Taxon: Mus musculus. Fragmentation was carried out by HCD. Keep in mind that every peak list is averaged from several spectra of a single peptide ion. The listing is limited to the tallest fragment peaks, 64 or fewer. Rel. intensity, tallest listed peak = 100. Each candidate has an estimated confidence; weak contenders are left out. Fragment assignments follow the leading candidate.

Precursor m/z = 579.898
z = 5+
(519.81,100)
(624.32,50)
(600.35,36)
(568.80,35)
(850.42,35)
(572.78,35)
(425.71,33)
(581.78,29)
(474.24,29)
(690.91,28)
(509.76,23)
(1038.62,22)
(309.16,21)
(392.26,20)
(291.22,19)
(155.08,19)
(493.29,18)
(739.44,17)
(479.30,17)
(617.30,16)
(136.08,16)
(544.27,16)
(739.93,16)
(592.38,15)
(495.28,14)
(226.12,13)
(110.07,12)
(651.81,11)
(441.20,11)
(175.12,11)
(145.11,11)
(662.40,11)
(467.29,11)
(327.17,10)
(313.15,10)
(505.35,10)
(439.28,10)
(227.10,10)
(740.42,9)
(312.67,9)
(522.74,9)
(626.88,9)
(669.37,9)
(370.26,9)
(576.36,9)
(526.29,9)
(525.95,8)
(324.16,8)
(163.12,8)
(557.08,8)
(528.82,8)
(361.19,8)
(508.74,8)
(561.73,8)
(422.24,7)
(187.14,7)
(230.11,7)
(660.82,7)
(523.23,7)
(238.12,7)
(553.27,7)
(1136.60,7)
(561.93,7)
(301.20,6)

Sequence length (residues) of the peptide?
It has 25 residues.

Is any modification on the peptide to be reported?
The answer is yes: an iTRAQ 4-plex tag on the N-terminus, an iTRAQ 4-plex tag on K19 and phosphorylation on S20.

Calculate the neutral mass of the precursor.
Applying (m/z − 1.00728) × 5 yields 2894.454 Da.

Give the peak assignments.
immonium H = 110.07 | intact tag = 145.11 | PG internal = 155.08 | y1 = 175.12 | PGA internal = 226.12 | EP internal = 227.10 | GAT internal = 230.11 | b4 2+ = 312.67 | PSQ internal = 313.15 | PEP internal = 324.16 | PGAT internal = 327.17 | b5 2+ = 361.19 | PK[iTRAQ4plex] internal = 370.26 | b6 2+ = 425.71 | a3 = 467.29 | b7 2+ = 474.24 | b3 = 495.28 | b8 2+ = 509.76 | y8-H3PO4 2+ = 519.81 | y13 3+ = 525.95 | y13 3+ isotope = 526.29 | b9-H2O 2+ = 544.27 | b9 2+ = 553.27 | y8 2+ = 568.80 | b10-H2O 2+ = 572.78 | y9-H3PO4 2+ = 576.36 | b10 2+ = 581.78 | y5 = 600.35 | b11 2+ = 617.30 | b4 = 624.32 | y10-H3PO4 2+ = 626.88 | b12-H2O 2+ = 651.81 | b12 2+ = 660.82 | y11-H3PO4 2+ = 662.40 | y6-H3PO4 = 669.37 | y12-H3PO4 2+ = 690.91 | y13-H3PO4 2+ = 739.44 | y13-H3PO4 2+ isotope = 739.93 | y13-H3PO4 2+ 2nd isotope = 740.42 | b6 = 850.42 | y8-H3PO4 = 1038.62 | y8 = 1136.60

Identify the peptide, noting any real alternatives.
#1 [iTRAQ4plex]-VNHEPEPASGASPGATIPK[iTRAQ4plex]S[Phospho]PSQLR (0.98)

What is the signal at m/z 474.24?
m/z 474.24 is due to b7 2+, that is, the first 7 residues (VNHEPEP), charge 2+.

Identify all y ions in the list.
y1, y5, y8 and y13.

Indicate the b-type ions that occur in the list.
b3, b4, b5, b6, b7, b8, b9, b10, b11 and b12.

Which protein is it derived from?
Myc box-dependent-interacting protein 1 (Bin1, O08539), residues 313 to 337.